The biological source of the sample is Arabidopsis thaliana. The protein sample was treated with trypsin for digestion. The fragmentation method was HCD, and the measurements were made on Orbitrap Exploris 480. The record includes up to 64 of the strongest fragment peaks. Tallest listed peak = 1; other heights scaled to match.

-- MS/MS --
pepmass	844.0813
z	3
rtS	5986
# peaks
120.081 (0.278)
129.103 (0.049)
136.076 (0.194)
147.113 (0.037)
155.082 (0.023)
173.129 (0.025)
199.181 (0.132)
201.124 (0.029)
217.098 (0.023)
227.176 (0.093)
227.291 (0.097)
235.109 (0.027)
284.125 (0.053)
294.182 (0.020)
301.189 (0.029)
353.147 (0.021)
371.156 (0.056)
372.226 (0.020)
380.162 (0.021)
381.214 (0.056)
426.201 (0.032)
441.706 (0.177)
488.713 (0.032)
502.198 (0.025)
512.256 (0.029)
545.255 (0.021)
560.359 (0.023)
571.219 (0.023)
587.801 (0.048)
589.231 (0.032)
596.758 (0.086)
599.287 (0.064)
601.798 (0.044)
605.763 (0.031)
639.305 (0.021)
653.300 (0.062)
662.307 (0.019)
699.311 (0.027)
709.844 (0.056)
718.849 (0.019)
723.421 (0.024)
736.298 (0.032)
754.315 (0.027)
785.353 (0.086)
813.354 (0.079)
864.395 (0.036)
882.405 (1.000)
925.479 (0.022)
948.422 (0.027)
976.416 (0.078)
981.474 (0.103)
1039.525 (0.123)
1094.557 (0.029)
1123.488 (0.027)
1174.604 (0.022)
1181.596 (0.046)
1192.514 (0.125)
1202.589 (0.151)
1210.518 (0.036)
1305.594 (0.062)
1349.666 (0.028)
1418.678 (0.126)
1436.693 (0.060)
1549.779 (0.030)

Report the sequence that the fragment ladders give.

With m/z 844.0813 and charge 3+, the precursor has a neutral mass of 2529.222 Da.

y series read C-terminus first; origin at water plus a proton (19.018):
y1 147.113: +128.095 = K
y2 294.182: +147.069 = F
y3 381.214: +87.032 = S
y4 512.256: +131.042 = M
y5 599.287: +87.031 = S
y? 785.353: +186.066 = a gap that fits W, or A + D, or E + G (order open)
y? 882.405: +97.052 = P
y? 981.474: +99.069 = V
y? 1094.557: +113.083 = L/I
y? 1181.596: +87.039 = S
Step from the last y ion to MH+: 1348.63 = unidentified residues

Start at 1.007 (a proton) and follow the b series from the N-terminus:
b2 227.176: +226.169 = perhaps L/I + L/I
b? 560.359: +333.183 = unidentified residues
b? 723.421: +163.062 = Y
b? 925.479: +202.058 = a gap that fits A + M, or D + S (order open)
b? 1039.525: +114.046 = N
b? 1202.589: +163.064 = Y
b? 1349.666: +147.077 = F
b? 1436.693: +87.027 = S
b? 1549.779: +113.086 = L/I

Result: [226.169 Da][333.183 Da]Y[202.058 Da]NYFSLVP[186.066 Da]SMSFK, incomplete where a mass is shown. Mass does not tell L from I, so L stands for either.

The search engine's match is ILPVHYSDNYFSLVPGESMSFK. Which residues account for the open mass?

- IL: calculated 226.168, observed 226.169
- PVH: calculated 333.180, observed 333.183
- SD: calculated 202.059, observed 202.058
- GE: calculated 186.064, observed 186.066
Peptide mass: 2529.225 Da (calculated).

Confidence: high, 99%
Annotated peaks:
- immonium F, 120.081
- y1-H2O, 129.103
- immonium Y, 136.076
- y1, 147.113
- internal PG, 155.082
- internal SL-CO, 173.129
- a2, 199.181
- internal SL, 201.124
- internal FS-H2O, 217.098
- b2, 227.176
- internal FS, 235.109
- internal PGE, 284.125
- y2, 294.182
- internal PGES, 371.156
- y3, 381.214
- y8^2+, 441.706
- internal PGESM, 502.198
- y4, 512.256
- b5, 560.359
- internal PGESMS, 589.231
- y5, 599.287
- b10^2+, 601.798
- internal PVHYSD, 699.311
- b12-H2O^2+, 709.844
- b12^2+, 718.849
- b6, 723.421
- y7, 785.353
- y8-H2O, 864.395
- y8, 882.405
- b8, 925.479
- y9, 981.474
- b9, 1039.525
- y10, 1094.557
- y11, 1181.596
- b10, 1202.589
- b11, 1349.666
- b12-H2O, 1418.678
- b12, 1436.693
- b13, 1549.779